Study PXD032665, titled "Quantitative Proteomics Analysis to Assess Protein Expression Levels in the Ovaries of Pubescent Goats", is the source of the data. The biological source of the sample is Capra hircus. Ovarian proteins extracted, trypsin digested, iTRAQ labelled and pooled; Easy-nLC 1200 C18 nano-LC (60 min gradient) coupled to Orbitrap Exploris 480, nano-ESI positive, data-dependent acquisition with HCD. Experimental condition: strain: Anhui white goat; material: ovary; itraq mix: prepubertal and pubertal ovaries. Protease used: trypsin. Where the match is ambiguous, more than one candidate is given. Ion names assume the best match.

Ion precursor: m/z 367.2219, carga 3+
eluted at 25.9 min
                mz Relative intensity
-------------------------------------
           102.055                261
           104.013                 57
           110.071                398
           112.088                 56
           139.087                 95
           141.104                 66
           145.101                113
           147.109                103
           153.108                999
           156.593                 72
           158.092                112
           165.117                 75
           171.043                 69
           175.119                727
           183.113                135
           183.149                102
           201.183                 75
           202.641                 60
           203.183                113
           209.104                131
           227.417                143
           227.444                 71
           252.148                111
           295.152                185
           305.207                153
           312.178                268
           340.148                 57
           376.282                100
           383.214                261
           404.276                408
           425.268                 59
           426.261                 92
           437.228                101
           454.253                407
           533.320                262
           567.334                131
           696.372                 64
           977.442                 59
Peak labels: {"y1 +R": 175.119, "y2 +H": 312.178, "y2^2": 156.593, "y3 +A": 383.214, "y4 +A": 454.253, "y5 +L": 567.334, "y6 +E": 696.372, "b1 +[+304.2054]-V": 404.276, "b2 +E": 533.320, "y1-17": 158.092, "y2-17": 295.152, "y4-17": 437.228, "a1": 376.282, "int. AH": 209.104, "imm(E)": 102.055, "imm(H)": 110.071, "imm(R-17)": 112.088}
Peptide candidates:
1) [+304.2054]-VELAAHR [0.99]
Formula: C41[13C]7H82N15[15N]O13 | Calculated monoisotopic mass: 1098.6452 Da | Precursor mass error: -1.2 ppm | Residues whose order the peaks leave open: none